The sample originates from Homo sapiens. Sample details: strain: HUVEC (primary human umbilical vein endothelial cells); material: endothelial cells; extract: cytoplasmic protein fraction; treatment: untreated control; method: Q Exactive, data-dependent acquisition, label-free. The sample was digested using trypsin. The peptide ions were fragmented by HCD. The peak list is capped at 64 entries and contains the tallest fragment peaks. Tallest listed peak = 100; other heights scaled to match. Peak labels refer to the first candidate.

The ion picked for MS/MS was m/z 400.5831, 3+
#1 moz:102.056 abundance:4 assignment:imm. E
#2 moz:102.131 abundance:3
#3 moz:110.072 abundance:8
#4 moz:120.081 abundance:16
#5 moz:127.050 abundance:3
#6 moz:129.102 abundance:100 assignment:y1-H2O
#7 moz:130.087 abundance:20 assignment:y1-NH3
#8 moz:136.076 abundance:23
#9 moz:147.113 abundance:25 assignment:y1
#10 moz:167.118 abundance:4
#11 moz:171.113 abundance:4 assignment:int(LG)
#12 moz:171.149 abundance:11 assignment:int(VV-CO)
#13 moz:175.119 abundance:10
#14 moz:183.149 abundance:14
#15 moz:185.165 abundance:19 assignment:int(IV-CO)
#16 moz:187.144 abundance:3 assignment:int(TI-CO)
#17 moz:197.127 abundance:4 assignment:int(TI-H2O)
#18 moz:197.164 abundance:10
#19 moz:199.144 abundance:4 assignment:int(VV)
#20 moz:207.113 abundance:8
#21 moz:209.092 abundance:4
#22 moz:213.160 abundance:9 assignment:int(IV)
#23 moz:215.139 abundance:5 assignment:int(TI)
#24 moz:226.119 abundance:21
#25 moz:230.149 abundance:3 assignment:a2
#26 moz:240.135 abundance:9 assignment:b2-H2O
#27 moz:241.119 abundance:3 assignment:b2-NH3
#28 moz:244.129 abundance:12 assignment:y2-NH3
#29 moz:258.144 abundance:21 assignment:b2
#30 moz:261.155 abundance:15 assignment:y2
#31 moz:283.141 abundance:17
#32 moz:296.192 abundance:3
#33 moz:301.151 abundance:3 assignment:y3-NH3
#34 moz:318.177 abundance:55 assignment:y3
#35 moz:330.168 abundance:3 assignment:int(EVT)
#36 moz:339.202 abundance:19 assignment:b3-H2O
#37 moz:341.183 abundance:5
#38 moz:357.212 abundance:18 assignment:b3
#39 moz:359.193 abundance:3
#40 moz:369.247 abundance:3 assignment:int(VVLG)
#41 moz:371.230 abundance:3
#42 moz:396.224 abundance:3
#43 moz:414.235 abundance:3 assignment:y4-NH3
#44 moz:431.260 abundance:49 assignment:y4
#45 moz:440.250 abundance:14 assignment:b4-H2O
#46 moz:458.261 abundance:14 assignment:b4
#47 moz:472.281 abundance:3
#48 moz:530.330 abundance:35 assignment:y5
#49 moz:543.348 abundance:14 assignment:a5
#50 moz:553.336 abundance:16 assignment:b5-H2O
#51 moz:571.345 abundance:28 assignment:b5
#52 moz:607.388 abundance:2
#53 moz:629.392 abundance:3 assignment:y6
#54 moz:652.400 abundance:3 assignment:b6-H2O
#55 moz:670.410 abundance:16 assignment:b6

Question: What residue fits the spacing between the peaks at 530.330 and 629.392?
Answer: The interval measures 99.062 and matches valine (V), residue mass 99.068.

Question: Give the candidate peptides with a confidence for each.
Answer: KEVTIVVLGNK - 0.99

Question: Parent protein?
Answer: NF-kappa-B inhibitor-interacting Ras-like protein 2 (NKIRAS2, Q9NYR9), residues 111 to 121.